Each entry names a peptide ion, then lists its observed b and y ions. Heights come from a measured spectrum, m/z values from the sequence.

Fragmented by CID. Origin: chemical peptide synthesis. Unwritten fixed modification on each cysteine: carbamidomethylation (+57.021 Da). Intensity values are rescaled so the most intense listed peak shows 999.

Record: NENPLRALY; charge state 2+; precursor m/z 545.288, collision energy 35
182.081 192 y1
244.093 184 b2
295.165 56 y2
318.197 4 y5(2+)
358.136 83 b3
362.690 13 b6(2+)
366.202 41 y3
398.209 196 b7(2+)
423.745 39 y7(2+)
454.751 999 b8(2+)
455.188 999 b4
488.267 24 y8(2+)
522.303 119 y4
568.273 22 b5
635.388 14 y5
724.374 100 b6
732.440 337 y6
795.411 147 b7
846.483 224 y7
908.495 385 b8
975.526 1 y8

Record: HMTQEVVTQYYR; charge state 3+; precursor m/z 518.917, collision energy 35
175.119 28 y1
249.610 4 b4(2+)
251.126 2 y3(2+)
269.107 17 b2
314.131 91 b5(2+)
315.156 60 y4(2+)
338.182 256 y2
363.666 543 b6(2+)
365.680 448 y5(2+)
370.154 13 b3
413.200 999 b7(2+)
415.214 320 y6(2+)
463.724 738 b8(2+)
464.748 62 y7(2+)
498.213 55 b4
501.246 575 y3
527.753 50 b9(2+)
529.269 6 y8(2+)
609.285 454 b10(2+)
627.255 481 b5
629.304 404 y4
643.822 1 y10(2+)
690.816 187 b11(2+)
709.343 7 y11(2+)
726.324 679 b6
730.352 886 y5
825.392 410 b7
829.420 459 y6
926.440 36 b8
928.489 14 y7
1054.499 19 b9
1057.531 3 y8
1217.562 4 b10

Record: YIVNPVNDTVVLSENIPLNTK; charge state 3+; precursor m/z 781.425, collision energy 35
248.160 18 y2
277.155 19 b2
343.216 5 y6(2+)
362.203 24 y3
376.223 29 b3
400.237 5 y7(2+)
475.287 15 y4
490.266 53 b4
508.275 12 y9(2+)
572.340 999 y5
614.351 11 y11(2+)
685.424 85 y6
686.387 43 b6
714.409 26 y13(2+)
771.922 197 y14(2+)
799.467 104 y7
800.430 35 b7
878.478 34 y16(2+)
915.457 5 b8
927.004 27 y17(2+)
928.510 49 y8
984.026 11 y18(2+)
1015.542 124 y9
1016.505 81 b9
1090.102 29 y20(2+)
1115.573 114 b10
1128.626 38 y10
1214.642 120 b11
1227.694 15 y11
1326.763 3 y12
1327.726 60 b12
1414.758 21 b13
1657.843 4 b15
1770.927 30 b16

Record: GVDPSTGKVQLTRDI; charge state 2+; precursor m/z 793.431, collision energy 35
247.129 1 y2
272.124 2 b3
369.177 2 b4
403.230 11 y3
421.224 1 b9(2+)
456.209 2 b5
485.254 1 b10(2+)
486.795 4 y8(2+)
504.278 29 y4
515.306 4 y9(2+)
557.257 14 b6
565.830 22 y10(2+)
592.320 68 b12(2+)
609.346 15 y11(2+)
614.278 23 b7
617.362 27 y5
657.872 999 y12(2+)
670.370 26 b13(2+)
715.386 66 y13(2+)
727.884 90 b14(2+)
742.373 5 b8
745.420 61 y6
841.441 17 b9
844.489 58 y7
969.500 9 b10
972.584 13 y8
1029.605 36 y9
1082.584 14 b11
1130.653 16 y10
1183.632 8 b12
1217.685 9 y11
1314.738 14 y12
1429.765 3 y13
1454.760 1 b14

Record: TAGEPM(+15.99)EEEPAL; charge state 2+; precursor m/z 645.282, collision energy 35
203.139 19 y2
230.114 8 b3
300.192 421 y3
359.156 162 b4
429.234 185 y4
456.209 4 b5
558.277 52 y5
603.244 122 b6
687.320 110 y6
732.287 88 b7
834.355 9 y7
861.329 318 b8
931.408 353 y8
990.372 999 b9
1060.450 10 y9
1087.425 13 b10
1117.472 8 y10
1158.462 225 b11

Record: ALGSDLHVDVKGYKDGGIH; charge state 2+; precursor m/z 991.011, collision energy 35
326.182 10 y3
329.182 1 b4
383.204 149 y4
444.209 27 b5
498.231 75 y5
504.261 1 b10(2+)
537.291 4 y10(2+)
557.293 22 b6
568.309 4 b11(2+)
594.804 1 y11(2+)
626.326 83 y6
644.338 10 y12(2+)
678.351 7 b13(2+)
694.352 215 b7
712.868 101 y13(2+)
742.399 27 b14(2+)
769.410 381 y14(2+)
789.389 60 y7
793.420 327 b8
799.912 23 b15(2+)
826.923 31 y15(2+)
828.423 50 b16(2+)
846.410 380 y8
856.934 41 b17(2+)
870.439 20 y16(2+)
898.950 320 y17(2+)
908.447 595 b9
913.476 999 b18(2+)
955.492 27 y18(2+)
974.505 154 y9
1007.516 239 b10
1073.574 474 y10
1135.611 206 b11
1188.601 441 y11
1192.632 31 b12
1287.669 200 y12
1355.695 106 b13
1424.728 154 y13
1483.790 97 b14
1537.812 30 y14
1598.817 248 b15
1652.839 4 y15
1655.839 19 b16
1712.860 16 b17
1796.893 2 y17
1825.944 109 b18

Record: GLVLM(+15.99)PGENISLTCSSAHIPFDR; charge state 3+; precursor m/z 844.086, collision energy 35
270.181 8 b3
290.146 2 y2
324.179 1 y5(2+)
383.265 9 b4
428.227 3 y7(2+)
437.214 1 y3
515.259 21 y9(2+)
530.301 70 b5
534.267 22 y4
595.275 4 y10(2+)
627.353 4 b6
645.798 13 y11(2+)
647.351 4 y5
684.375 3 b7
702.340 4 y12(2+)
745.856 10 y13(2+)
784.410 12 y6
802.398 12 y14(2+)
813.417 9 b8
855.447 2 y7
859.420 13 y15(2+)
923.941 7 y16(2+)
927.460 2 b9
942.453 5 b18(2+)
942.479 5 y8
952.452 22 y17(2+)
998.995 7 b19(2+)
1000.978 999 y18(2+)
1029.511 3 y9
1047.522 1 b20(2+)
1074.496 195 y19(2+)
1121.056 1 b21(2+)
1127.577 2 b11
1131.038 84 y20(2+)
1180.572 13 y21(2+)
1189.542 4 y10
1240.661 2 b12
1290.590 3 y11
1403.674 1 y12
1490.706 1 y13
1501.739 2 b14
1588.771 1 b15
1746.840 1 b17

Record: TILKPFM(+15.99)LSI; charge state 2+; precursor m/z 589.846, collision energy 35
215.139 293 b2
219.134 206 y2
277.189 1 b5(2+)
328.223 214 b3
332.218 86 y3
424.241 49 b7(2+)
426.238 5 y7(2+)
456.318 183 b4
479.253 29 y4
480.783 176 b8(2+)
482.780 216 y8(2+)
524.299 999 b9(2+)
539.322 15 y9(2+)
553.371 6 b5
626.322 6 y5
700.439 39 b6
723.375 404 y6
847.475 222 b7
851.470 270 y7
960.559 459 b8
964.554 783 y8
1047.591 120 b9
1077.638 2 y9

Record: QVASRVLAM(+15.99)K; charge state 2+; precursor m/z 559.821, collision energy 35
228.134 139 b2
294.148 246 y2
299.171 57 b3
321.190 11 b6(2+)
365.185 360 y3
367.223 19 y6(2+)
377.732 17 b7(2+)
386.203 23 b4
410.739 43 y7(2+)
413.251 66 b8(2+)
446.258 357 y8(2+)
478.269 469 y4
486.768 507 b9(2+)
495.792 519 y9(2+)
542.305 999 b5
577.338 80 y5
641.373 153 b6
733.439 78 y6
754.457 561 b7
820.471 143 y7
825.494 503 b8
891.508 635 y8
972.530 370 b9
990.576 256 y9

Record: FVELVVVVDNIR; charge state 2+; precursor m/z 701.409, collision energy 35
247.144 50 b2
288.203 51 y2
358.208 15 y6(2+)
376.187 86 b3
402.246 174 y3
407.743 9 y7(2+)
457.277 33 y8(2+)
489.271 228 b4
517.273 651 y4
578.340 67 y10(2+)
588.339 622 b5
616.341 639 y5
687.408 639 b6
715.410 669 y6
786.476 552 b7
814.478 999 y7
885.544 464 b8
913.547 281 y8
1000.571 111 b9
1026.631 107 y9
1114.614 59 b10
1155.673 117 y10
1227.698 127 b11
1254.742 29 y11

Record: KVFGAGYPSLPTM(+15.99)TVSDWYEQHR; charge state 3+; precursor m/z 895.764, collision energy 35
252.152 1 b5(2+)
285.143 2 y4(2+)
312.178 38 y2
362.195 6 b7(2+)
375.239 28 b3
432.261 19 b4
440.236 78 y3
454.237 13 b9(2+)
459.714 100 y6(2+)
503.298 65 b5
517.228 22 y7(2+)
559.306 18 b11(2+)
560.319 97 b6
560.744 97 y8(2+)
569.279 125 y4
610.278 40 y9(2+)
660.802 42 y10(2+)
683.347 14 b13(2+)
723.382 433 b7
732.342 200 y5
734.320 67 y11(2+)
783.405 59 b15(2+)
820.435 74 b8
826.921 50 b16(2+)
833.370 514 y13(2+)
907.467 48 b9
918.422 186 y6
933.428 64 y15(2+)
977.474 40 b18(2+)
981.954 999 y16(2+)
1020.551 384 b10
1033.449 153 y7
1059.006 26 b19(2+)
1063.486 146 y17(2+)
1091.997 130 y18(2+)
1117.604 32 b11
1120.481 478 y8
1123.527 70 b20(2+)
1127.515 28 y19(2+)
1156.026 230 y20(2+)
1187.557 25 b21(2+)
1218.652 35 b12
1219.549 112 y9
1229.560 393 y21(2+)
1256.086 23 b22(2+)
1279.094 205 y22(2+)
1320.597 72 y10
1365.687 34 b13
1466.735 21 b14
1467.632 25 y11
1565.803 30 b15
1568.680 10 y12
1652.835 8 b16
1665.733 39 y13
1767.862 30 b17
1778.817 2 y14
1865.849 1 y15
1953.942 1 b18
1962.901 4 y16